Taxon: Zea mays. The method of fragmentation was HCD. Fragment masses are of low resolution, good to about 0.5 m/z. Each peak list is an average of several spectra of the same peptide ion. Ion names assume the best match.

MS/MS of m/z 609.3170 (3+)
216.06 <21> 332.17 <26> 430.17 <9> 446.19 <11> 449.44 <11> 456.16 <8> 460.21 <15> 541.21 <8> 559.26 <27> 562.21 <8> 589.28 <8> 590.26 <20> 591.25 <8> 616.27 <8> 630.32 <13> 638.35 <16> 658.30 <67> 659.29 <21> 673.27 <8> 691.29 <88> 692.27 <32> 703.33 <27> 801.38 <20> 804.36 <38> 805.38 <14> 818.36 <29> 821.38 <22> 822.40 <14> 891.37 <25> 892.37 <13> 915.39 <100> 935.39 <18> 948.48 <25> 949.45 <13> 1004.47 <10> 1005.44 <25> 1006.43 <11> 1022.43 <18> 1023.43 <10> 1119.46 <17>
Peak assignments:
b4(2+) 216.06
y3 332.17
b4 430.17
y8(2+) 446.19
b5-H2O 541.21
b5 559.26
y5 590.26
y5 M+1 591.25
a6 630.32
b6 658.30
b6 M+1 659.29
y6-H2O 673.27
y6 691.29
y6 M+1 692.27
y7 804.36
y7 M+1 805.38
b7 821.38
b7 M+1 822.40
y8 891.37
y8 M+1 892.37
b8 935.39
b9-H2O 1004.47
y9 1005.44
y9 M+1 1006.43
b9 1022.43
b9 M+1 1023.43
Proposed peptides:
1) KGMLEVYNSLTEEGKK, confident
Calculated monoisotopic mass: 1824.9292 Da
Matched intensity: 65%
Bonds covered: 9 of 15
Stretches of unproven order: K1-L4, G14-K16